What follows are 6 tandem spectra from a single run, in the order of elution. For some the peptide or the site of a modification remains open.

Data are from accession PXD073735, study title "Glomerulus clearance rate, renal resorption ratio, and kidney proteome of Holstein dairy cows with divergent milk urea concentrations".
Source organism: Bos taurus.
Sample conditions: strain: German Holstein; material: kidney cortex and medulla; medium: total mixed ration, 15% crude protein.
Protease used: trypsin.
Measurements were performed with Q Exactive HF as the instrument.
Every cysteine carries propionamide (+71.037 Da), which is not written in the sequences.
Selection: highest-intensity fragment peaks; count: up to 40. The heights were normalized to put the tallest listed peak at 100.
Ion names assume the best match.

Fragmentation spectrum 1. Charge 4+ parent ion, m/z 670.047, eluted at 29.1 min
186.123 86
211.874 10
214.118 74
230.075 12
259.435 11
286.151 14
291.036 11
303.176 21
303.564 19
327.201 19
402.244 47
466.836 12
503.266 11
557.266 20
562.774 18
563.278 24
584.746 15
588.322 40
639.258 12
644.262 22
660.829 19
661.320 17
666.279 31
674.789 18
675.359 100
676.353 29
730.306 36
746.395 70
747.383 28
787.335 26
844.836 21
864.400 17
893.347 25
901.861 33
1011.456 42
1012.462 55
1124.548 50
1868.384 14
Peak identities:
303.176	y2
402.244	y3
588.322	y4
675.359	y5
746.395	y6
584.746	b10++
666.279	b11++
730.306	b12++
787.335	b13++
844.836	b14++
901.861	b15++
644.262	b16+++
286.151	y2-NH3
893.347	b15-NH3++
230.075	internal ND
Best candidate: GTEHEEAEREYQNDNQASWVQR as its M+1 isotope
Probability: 98%
Residues the ladder does not order: G1-E10, Q21-R22

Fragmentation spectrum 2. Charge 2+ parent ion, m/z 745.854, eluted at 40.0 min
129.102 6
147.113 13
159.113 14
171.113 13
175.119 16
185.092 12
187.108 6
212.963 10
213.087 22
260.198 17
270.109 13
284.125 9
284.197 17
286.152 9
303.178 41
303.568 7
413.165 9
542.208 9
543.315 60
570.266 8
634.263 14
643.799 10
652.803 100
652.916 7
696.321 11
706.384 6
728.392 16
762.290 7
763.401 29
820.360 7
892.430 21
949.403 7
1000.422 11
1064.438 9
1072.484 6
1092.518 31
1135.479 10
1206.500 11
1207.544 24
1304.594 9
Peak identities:
147.113	y1
260.198	y2
543.315	y5
706.384	y6
763.401	y7
892.430	y8
1092.518	y10
1207.544	y11
1304.594	y12
652.803	y12++
696.321	y13++
187.108	b2
129.102	y1-H2O
643.799	y12-H2O++
159.113	a2
185.092	internal SP
213.087	internal PD
270.109	internal PDG
284.125	internal PGE
413.165	internal PDGE(me)
542.208	internal PDGE(me)E
Best candidate: VSPDGE(me)EGYPGELK
Probability: 85%
Other contenders: other, probability 15%
Residues the ladder does not order: G5-E6, P10-E12

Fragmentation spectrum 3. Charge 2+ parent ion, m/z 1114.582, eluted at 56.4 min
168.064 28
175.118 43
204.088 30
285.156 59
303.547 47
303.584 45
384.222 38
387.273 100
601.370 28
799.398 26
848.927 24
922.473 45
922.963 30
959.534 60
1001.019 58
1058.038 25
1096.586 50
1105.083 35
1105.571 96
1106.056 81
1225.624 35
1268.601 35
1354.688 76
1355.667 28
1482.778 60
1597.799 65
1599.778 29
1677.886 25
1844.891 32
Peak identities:
175.118	y1
387.273	y3
601.370	y5
959.534	y8
1096.586	y9
1225.624	y10
1354.688	y11
1482.778	y12
1597.799	y13
799.398	y13++
848.927	y14++
922.473	y15++
285.156	b3
384.222	b4
1105.083	precursor-H2O++
1105.571	precursor-NH3++
Best candidate: INGVFVDKEEHMQVVDLVR as its M+1 isotope
Probability: 99%
Residues the ladder does not order: I1-G3, M12-V14, V15-D16, L17-V18

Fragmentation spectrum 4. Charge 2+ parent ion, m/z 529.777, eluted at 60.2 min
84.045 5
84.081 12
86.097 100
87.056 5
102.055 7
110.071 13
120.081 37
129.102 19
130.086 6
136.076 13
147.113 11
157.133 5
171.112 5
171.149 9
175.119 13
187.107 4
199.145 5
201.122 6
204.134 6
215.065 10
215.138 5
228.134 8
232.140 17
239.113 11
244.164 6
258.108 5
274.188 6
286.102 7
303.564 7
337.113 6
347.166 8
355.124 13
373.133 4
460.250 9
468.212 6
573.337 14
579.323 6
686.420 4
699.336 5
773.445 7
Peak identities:
175.119	y1
232.140	y2
347.166	y3
460.250	y4
573.337	y5
686.420	y6
773.445	y7
215.065	b2
286.102	b3
373.133	b4
355.124	b4-H2O
468.212	b5-H2O
258.108	a3
201.122	internal SI
84.045	immonium E-H2O
86.097	immonium L/I
102.055	immonium E
Best candidate: (fo)-EGASILLDGR
Probability: 85%
Other contenders: other, probability 15%
Residues the ladder does not order: E1-G2

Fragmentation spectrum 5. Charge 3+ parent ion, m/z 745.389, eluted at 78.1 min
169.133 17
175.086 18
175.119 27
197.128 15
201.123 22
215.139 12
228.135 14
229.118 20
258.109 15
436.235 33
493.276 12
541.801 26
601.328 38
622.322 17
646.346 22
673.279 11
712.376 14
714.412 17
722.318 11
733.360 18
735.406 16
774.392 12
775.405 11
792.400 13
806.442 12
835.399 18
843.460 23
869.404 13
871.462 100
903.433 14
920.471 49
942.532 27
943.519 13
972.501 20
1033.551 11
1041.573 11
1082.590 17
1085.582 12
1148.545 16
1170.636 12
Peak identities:
175.119	y1
601.328	y5
714.412	y6
843.460	y7
942.532	y8
1170.636	y10
722.318	b6
835.399	b7
Best candidate: VM(ox)QEAFLVQEVVELPVTER as its M+2 isotope
Probability: 75%
Other contenders: VM(ox)QEAFLVQ(deam)EVVELPVTER as its M+1 isotope, probability 15%

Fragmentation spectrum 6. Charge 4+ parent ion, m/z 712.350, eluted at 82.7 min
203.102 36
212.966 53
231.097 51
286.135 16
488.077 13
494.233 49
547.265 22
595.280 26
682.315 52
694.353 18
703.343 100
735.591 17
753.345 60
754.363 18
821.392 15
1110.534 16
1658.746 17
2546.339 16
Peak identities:
494.233	y4
595.280	y5
682.315	y6
753.345	y7
231.097	b2
203.102	a2
Best candidate: TEIEEELKSLDKEISEAFASTGFDR as its M+2 isotope
Probability: 60%
Other contenders: other, probability 40%